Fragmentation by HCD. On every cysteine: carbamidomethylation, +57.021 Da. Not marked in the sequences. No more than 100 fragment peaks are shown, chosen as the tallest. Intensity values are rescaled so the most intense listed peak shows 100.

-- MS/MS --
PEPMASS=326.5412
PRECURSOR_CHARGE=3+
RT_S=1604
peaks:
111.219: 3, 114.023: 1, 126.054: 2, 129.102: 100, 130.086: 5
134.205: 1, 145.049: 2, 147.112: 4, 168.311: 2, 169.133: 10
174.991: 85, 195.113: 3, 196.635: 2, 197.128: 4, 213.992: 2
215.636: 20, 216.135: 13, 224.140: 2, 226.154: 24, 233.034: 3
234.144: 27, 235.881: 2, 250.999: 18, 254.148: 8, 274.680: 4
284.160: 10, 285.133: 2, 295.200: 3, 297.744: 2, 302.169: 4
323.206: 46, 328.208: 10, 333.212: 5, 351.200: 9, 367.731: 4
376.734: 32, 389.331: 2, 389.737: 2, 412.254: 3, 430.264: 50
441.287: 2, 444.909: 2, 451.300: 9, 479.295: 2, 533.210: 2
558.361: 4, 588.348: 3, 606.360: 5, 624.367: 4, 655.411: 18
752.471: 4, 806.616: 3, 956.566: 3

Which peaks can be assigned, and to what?
129.10 y1-H2O, 130.09 y1-NH3, 147.11 y1, 169.13 internal PV-CO, 195.11 internal PP, 197.13 internal PV, 215.64 y4 2+, 216.14 y2-H2O, 226.15 b2, 234.14 y2, 274.68 b5 2+, 284.16 internal PVS, 323.21 b3, 328.21 y6 2+, 333.21 y3, 367.73 y7-H2O 2+, 376.73 y7 2+, 412.25 y4-H2O, 430.26 y4, 451.30 internal KPPK, 558.36 y5, 606.36 internal PPKPVS, 655.41 y6

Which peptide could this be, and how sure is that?
1. PKPPKPVSK - almost certain, 99%

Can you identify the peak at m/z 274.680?
The signal at m/z 274.680 is annotated b5 2+: the first 5 residues (PKPPK), charge 2+.